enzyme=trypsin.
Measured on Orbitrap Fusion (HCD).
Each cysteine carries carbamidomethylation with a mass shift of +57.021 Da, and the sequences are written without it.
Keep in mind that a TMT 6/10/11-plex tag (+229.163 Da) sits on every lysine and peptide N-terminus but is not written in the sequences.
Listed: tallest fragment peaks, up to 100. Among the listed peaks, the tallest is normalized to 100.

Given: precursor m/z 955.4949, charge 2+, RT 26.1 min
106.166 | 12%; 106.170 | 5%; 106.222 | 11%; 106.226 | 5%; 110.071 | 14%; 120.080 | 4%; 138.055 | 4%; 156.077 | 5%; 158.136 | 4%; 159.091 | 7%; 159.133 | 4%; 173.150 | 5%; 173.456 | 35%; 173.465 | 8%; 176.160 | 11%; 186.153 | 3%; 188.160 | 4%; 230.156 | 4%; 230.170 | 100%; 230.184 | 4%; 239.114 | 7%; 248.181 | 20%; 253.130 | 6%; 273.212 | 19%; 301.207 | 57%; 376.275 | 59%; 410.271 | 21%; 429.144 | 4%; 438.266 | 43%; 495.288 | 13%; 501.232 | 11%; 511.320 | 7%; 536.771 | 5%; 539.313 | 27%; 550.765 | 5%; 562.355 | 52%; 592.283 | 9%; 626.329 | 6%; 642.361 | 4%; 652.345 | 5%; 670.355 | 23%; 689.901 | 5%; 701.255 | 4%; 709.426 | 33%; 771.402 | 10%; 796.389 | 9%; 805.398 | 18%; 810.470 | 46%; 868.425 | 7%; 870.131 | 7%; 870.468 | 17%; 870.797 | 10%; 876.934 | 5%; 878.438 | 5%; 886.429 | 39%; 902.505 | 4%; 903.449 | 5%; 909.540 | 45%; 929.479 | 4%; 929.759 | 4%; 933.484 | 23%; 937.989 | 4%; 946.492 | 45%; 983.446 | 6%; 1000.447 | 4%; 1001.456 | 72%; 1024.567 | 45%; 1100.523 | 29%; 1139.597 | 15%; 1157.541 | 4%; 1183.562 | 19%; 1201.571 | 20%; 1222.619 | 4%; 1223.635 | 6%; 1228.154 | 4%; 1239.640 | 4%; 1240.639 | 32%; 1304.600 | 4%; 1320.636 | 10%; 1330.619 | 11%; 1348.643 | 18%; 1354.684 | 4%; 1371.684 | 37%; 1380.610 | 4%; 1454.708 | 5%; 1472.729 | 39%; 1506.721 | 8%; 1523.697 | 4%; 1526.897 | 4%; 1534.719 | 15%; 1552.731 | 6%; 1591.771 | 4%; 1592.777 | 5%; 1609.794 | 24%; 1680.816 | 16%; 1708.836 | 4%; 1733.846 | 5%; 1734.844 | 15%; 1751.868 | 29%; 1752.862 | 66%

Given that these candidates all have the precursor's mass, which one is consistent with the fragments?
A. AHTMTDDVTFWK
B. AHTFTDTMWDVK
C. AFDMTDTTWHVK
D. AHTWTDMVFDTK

A fits best.

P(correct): 0.99
Fragment annotation: cleaved tag 230.170 | b7 1001.456 | y1 376.275 | b1 301.207 | y2 562.355 | y4 810.470 | y5 909.540 | y6 1024.567 | p-18^2 946.492 | b2 438.266 | y10 1472.729 | b6 886.429 | y9 1371.684 | y3 709.426 | y8 1240.639 | b8 1100.523 | b3 539.313 | y11 1609.794 | b4 670.355 | a2 410.271 | b9 1201.571 | b9-18 1183.562 | a1 273.212 | b10 1348.643 | y11^2 805.398 | y7 1139.597 | b11 1534.719 | imm(H) 110.071 | b7^2 501.232 | b10-18 1330.619 | b5 771.402 | b9-18^2 592.283 | y11-18^2 796.389 | a11 1506.721 | imm(W) 159.091 | a3 511.320 | b6-18 868.425 | internal HT 239.114 | b7-18 983.446 | y10-18 1454.708 | b8^2 550.765 | b4-18 652.345 | y11-18 iso1 1592.777 | y8-18 1222.619 | a4 642.361 | imm(F) 120.080 | y11-18 1591.771